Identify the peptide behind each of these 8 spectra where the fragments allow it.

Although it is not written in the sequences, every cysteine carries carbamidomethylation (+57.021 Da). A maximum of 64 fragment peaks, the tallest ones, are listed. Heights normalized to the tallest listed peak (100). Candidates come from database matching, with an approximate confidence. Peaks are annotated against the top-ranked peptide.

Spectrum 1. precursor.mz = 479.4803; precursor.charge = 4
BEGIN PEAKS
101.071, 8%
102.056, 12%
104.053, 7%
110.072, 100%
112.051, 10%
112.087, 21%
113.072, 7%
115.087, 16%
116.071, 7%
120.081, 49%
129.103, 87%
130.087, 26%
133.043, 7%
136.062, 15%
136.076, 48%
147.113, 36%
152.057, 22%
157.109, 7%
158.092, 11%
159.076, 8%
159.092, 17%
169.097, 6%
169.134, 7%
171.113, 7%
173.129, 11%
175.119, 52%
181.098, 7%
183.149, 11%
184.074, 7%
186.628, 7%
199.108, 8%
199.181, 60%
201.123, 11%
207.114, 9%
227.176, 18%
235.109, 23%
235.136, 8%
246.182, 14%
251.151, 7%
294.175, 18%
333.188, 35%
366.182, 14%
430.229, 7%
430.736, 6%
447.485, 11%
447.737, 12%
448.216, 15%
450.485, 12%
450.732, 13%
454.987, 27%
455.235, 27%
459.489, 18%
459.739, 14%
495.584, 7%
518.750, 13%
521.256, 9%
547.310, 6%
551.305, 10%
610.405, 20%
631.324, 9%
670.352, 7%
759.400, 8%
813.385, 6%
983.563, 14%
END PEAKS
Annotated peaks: 175.119 = y1 | 333.188 = y3 | 448.216 = y4 | 759.400 = y7 | 551.305 = y10(2+) | 631.324 = y11(2+) | 157.109 = b2(2+) | 158.092 = y1-NH3 | 235.136 = b4-H3PO4(2+) | 454.987 = p-H3PO4(4+) | 112.087 = Imm-R-NH3 | 133.043 = Imm-C(cam) | 455.235 = p-H3PO4(4+)+i
Proposed peptide: RRSS[Phospho]SCSVRPTLDTGR (low, 45%); alternatively RRS[Phospho]SSCSVRPTLDTGR (very low, 35%); alternatively RRSSS[Phospho]CSVRPTLDTGR (very low, 15%)
Same sequence; the site is what is uncertain.
From protein: Protein SDS23 (NCU02358, Q7S4W8)
Observed mass: 1913.892 Da

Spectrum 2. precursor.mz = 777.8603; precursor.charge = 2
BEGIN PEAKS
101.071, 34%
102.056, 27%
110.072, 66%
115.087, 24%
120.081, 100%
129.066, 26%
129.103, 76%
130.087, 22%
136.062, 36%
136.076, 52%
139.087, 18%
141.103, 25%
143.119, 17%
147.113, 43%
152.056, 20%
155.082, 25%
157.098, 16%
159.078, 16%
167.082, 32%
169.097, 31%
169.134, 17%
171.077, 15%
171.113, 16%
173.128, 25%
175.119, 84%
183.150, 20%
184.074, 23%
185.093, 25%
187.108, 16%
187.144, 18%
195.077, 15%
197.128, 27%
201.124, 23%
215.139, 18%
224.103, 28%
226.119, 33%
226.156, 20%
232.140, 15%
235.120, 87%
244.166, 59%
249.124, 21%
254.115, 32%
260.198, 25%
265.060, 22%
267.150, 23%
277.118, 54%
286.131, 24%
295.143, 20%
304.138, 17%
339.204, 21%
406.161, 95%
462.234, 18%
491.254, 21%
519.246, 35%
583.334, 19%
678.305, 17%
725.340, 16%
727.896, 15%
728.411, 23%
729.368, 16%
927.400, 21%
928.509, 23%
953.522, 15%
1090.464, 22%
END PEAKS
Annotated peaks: 147.113 = y1 | 244.166 = y2 | 235.120 = b2 | 129.103 = y1-H2O | 130.087 = y1-NH3 | 226.156 = y2-H2O | 304.138 = b3-H3PO4 | 101.071 = Imm-Q | 110.072 = Imm-H | 136.076 = Imm-Y
Proposed peptide: HPS[Phospho]PQPTHVSYPK (medium, 70%); alternatively HPSPQPT[Phospho]HVSYPK (very low, 10%); alternatively HPSPQPTHVS[Phospho]YPK (very low, 10%)
Same sequence; the site is what is uncertain.
From protein: NAD-specific glutamate dehydrogenase (gdh-1, P00365)
Observed mass: 1553.706 Da

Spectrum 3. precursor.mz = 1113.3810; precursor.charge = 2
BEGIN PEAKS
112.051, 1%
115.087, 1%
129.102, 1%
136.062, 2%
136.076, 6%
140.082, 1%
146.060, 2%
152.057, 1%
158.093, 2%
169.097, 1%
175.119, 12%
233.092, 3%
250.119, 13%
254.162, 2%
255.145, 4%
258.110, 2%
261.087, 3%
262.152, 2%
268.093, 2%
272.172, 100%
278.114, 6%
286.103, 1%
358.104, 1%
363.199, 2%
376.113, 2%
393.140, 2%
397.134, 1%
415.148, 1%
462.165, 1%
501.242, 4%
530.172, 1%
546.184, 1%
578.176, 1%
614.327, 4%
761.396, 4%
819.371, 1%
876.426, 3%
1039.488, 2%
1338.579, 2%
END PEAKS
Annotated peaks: 175.119 = y1 | 272.172 = y2 | 501.242 = y4 | 614.327 = y5 | 761.396 = y6 | 876.426 = y7 | 1039.488 = y8 | 278.114 = b2 | 393.140 = b3 | 158.093 = y1-NH3 | 254.162 = y2-H2O | 255.145 = y2-NH3 | 261.087 = b2-NH3 | 376.113 = b3-NH3 | 462.165 = b4-H3PO4 | 250.119 = a2 | 136.076 = Imm-Y
Proposed peptide: NYDS[Phospho]TEDS[Phospho]DYDFINDPR (medium, 70%); alternatively NYDST[Phospho]EDS[Phospho]DYDFINDPR (very low, 20%); alternatively NYDS[Phospho]T[Phospho]EDSDYDFINDPR (very low, 5%)
Same sequence; the site is what is uncertain.
From protein: Uncharacterized protein (NCU01881, V5IQP0)
Observed mass: 2224.747 Da

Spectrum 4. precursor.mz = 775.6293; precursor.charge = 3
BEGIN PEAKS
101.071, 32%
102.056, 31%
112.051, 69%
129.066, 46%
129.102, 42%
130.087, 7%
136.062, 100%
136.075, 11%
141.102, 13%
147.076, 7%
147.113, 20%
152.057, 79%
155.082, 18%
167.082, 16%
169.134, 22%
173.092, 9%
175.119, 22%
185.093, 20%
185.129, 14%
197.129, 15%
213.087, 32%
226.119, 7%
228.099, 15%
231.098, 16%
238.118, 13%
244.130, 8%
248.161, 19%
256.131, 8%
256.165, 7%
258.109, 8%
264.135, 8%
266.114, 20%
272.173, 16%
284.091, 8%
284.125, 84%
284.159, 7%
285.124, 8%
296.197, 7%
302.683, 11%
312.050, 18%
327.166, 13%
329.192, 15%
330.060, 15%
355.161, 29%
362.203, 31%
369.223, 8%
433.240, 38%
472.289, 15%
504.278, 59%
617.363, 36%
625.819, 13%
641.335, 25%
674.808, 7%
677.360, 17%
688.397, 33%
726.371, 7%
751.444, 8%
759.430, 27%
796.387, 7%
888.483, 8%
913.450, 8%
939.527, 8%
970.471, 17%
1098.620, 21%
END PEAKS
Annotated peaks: 147.113 = y1 | 248.161 = y2 | 362.203 = y3 | 433.240 = y4 | 504.278 = y5 | 617.363 = y6 | 688.397 = y7 | 759.430 = y8 | 888.483 = y9 | 129.066 = b2 | 258.109 = b3 | 129.102 = y1-H2O | 130.087 = y1-NH3 | 173.092 = y3-NH3(2+) | 244.130 = y5-NH3(2+) | 101.071 = a2 | 256.165 = internal-AAI | 102.056 = Imm-E
Proposed peptide: GAEGDEEGGS[Phospho]DTAT[Phospho]EAAIAANTK (low, 40%); alternatively GAEGDEEGGSDT[Phospho]AT[Phospho]EAAIAANTK (very low, 35%); alternatively GAEGDEEGGS[Phospho]DT[Phospho]ATEAAIAANTK (very low, 20%)
Same sequence; the site is what is uncertain.
From protein: Hormone-sensitive lipase (NCU06809, Q7RV33)
Observed mass: 2323.866 Da

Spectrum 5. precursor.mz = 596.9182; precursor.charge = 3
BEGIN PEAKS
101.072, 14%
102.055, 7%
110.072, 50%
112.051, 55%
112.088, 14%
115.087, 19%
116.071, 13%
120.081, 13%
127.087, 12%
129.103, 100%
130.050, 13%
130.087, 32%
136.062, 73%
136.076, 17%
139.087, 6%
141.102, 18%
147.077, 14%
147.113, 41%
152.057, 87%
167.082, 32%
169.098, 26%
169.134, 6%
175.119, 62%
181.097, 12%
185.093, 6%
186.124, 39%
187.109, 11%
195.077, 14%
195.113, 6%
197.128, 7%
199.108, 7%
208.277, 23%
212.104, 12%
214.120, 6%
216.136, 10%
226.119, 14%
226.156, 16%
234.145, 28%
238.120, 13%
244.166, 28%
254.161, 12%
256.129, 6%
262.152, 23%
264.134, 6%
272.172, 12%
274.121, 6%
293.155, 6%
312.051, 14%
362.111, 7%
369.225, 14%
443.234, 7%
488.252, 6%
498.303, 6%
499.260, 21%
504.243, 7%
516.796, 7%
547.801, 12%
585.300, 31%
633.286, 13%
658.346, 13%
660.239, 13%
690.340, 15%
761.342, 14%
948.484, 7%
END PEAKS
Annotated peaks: 175.119 = y1 | 262.152 = y2 | 488.252 = y4 | 585.300 = y5 | 293.155 = y5(2+) | 214.120 = b2 | 186.124 = a2 | 102.055 = Imm-E | 112.088 = Imm-R-NH3
Proposed peptide: NVM[Oxidation]IRS[Phospho]PT[Phospho]EPPESR (fairly high, 90%)
Chemical formula: C67H115N21O30P2S
Calculated monoisotopic mass: 1787.7315 Da
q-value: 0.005
From protein: Apopolysialoglycoprotein (NCU02006, Q7SFM6)
Observed mass: 1787.733 Da

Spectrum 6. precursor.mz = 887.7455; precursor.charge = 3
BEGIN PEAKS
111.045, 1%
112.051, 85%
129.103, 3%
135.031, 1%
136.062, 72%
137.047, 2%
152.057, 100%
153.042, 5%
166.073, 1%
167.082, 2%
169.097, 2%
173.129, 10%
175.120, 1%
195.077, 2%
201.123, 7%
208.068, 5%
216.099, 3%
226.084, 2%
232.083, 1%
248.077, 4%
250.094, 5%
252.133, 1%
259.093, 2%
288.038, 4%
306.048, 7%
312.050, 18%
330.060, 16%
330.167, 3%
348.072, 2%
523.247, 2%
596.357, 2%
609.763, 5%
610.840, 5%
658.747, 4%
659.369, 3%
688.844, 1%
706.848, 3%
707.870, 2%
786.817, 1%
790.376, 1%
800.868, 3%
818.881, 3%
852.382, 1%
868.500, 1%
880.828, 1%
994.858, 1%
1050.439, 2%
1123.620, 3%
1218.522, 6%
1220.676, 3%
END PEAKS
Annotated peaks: 175.120 = y1 | 596.357 = y5 | 868.500 = y8 | 1123.620 = y11 | 1220.676 = y12 | 610.840 = y12(2+) | 659.369 = y13(2+) | 216.099 = b2
Proposed peptide: NTT[Phospho]PGNRSTAPS[Phospho]PPPSAGSKPVPQR (low, 60%); alternatively NTT[Phospho]PGNRST[Phospho]APSPPPSAGSKPVPQR (very low, 10%); alternatively NTT[Phospho]PGNRS[Phospho]TAPSPPPSAGSKPVPQR (very low, 5%)
Same sequence; the site is what is uncertain.
Observed mass: 2660.215 Da

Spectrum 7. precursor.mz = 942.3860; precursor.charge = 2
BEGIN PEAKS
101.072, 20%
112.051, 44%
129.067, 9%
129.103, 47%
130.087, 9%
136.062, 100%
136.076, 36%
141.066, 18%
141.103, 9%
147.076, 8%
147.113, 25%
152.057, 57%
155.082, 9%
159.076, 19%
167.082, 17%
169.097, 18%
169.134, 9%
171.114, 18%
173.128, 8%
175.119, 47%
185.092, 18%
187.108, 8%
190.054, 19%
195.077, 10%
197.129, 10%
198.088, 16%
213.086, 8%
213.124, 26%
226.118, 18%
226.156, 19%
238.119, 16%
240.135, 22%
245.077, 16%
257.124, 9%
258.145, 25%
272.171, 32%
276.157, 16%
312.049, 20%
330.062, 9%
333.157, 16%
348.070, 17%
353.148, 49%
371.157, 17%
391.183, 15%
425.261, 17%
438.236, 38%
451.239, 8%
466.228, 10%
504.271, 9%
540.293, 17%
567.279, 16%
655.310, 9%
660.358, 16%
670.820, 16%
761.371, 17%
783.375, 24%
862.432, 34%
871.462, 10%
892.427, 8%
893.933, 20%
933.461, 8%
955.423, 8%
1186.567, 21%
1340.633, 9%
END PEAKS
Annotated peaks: 147.113 = y1 | 276.157 = y2 | 391.183 = y3 | 504.271 = y4 | 761.371 = y7 | 862.432 = y8 | 933.461 = y9 | 129.103 = y1-H2O | 130.087 = y1-NH3 | 258.145 = y2-H2O | 213.086 = b2-H2O | 371.157 = b4-H3PO4
Proposed peptide: ETGT[Phospho]IT[Phospho]STATGAELDEK (very low, 30%); alternatively ETGT[Phospho]ITS[Phospho]TATGAELDEK (very low, 25%); alternatively ETGTIT[Phospho]S[Phospho]TATGAELDEK (very low, 10%); alternatively ETGT[Phospho]ITST[Phospho]ATGAELDEK (very low, 10%)
Same sequence; the site is what is uncertain.
Observed mass: 1882.757 Da

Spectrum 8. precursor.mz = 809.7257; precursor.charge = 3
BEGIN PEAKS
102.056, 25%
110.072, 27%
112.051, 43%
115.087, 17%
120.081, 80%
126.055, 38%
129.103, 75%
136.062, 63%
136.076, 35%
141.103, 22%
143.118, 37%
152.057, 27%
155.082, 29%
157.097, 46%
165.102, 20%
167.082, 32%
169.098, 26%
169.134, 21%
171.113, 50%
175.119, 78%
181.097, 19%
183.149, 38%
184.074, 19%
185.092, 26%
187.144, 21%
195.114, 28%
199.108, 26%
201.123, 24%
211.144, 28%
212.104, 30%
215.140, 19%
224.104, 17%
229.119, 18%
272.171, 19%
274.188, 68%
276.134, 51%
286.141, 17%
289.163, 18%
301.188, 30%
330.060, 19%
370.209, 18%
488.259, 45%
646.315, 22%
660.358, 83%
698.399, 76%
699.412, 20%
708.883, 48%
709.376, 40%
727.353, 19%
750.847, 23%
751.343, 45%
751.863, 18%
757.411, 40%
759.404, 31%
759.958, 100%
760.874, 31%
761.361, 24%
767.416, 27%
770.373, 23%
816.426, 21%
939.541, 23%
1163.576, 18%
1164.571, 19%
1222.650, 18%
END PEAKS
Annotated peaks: 175.119 = y1 | 289.163 = y3 | 488.259 = y6 | 698.399 = y8 | 157.097 = b2 | 286.141 = b3 | 767.416 = y9-H3PO4 | 1222.650 = y14-H3PO4 | 660.358 = y15-H3PO4(2+) | 708.883 = y16-H3PO4(2+) | 757.411 = y17-H3PO4(2+) | 129.103 = a2 | 102.056 = Imm-E
Proposed peptide: GVEMNAITPPPPSSALS[Phospho]PLGAAGGR (fairly high, 85%)
Chemical formula: C101H168N29O36PS
Calculated monoisotopic mass: 2426.1665 Da
From protein: alpha-1,3-glucan synthase (NCU08132, Q7S4J9)
Observed mass: 2426.155 Da

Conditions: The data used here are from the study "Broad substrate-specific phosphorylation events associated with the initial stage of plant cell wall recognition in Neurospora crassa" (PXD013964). The sample was taken from Neurospora crassa. Proteolytic enzyme: trypsin. Measured on Q Exactive.